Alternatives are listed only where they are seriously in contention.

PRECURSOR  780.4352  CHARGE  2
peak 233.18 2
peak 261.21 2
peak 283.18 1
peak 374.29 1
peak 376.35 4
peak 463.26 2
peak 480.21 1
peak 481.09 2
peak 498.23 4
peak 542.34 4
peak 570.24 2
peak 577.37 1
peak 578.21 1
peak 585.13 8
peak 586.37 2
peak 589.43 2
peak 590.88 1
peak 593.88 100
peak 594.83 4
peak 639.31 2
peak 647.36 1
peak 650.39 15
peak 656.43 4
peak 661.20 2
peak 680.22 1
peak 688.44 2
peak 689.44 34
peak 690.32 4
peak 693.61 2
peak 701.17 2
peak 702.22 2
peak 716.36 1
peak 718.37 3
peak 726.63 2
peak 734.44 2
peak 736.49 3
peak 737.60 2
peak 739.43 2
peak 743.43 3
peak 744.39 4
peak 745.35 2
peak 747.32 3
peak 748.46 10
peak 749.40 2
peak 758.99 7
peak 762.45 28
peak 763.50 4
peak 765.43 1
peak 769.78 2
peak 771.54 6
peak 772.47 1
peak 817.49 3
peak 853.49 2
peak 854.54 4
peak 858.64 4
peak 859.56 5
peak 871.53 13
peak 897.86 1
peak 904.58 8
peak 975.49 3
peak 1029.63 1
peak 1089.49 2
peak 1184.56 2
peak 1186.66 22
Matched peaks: y1 +K[TMT6plex] (376.35) | y4 +PES (689.44) | y5 +Q (817.49) | y6 +S (904.58) | y7 +A (975.49) | y9 +PN (1186.66) | y9²⁺ (593.88) | y10²⁺ +I (650.39) | b2 +FL (261.21) | b6 (656.43) | b7 +S (743.43) | b8 +Q (871.53) | b11 +PES (1184.56) | b8-H2O (853.49) | b8-NH3 (854.54) | a2 (233.18) | p-H2O²⁺ (771.54) | y4 M+1 (690.32)
Call: FLIPNASQPESK[TMT6plex] 0.99
Modified residues: a TMT 6/10/11-plex tag on K12
Formula: C68[13C]4H115N16[15N]O21
Calculated mass: 1558.8558 Da
Explained intensity: 61%
Backbone bonds with an ion: 7 of 11
Protein match: 14-3-3 protein zeta/delta (Ywhaz, P63101)
Protein's organism: Mus musculus
Order taken from the database: F1-L2, P4-N5, P9-S11

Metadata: The specimen is from Mus musculus. Experimental condition: strain: NIH3T3; material: cell lysate; extract: biotinylated 20(S)-hydroxycholesterol probe pulldown; method: TMT6plex labelling, real-time search. The sample was digested using trypsin. Peptide fragmentation: CID. The fragment scans are low resolution (about ±0.5 m/z).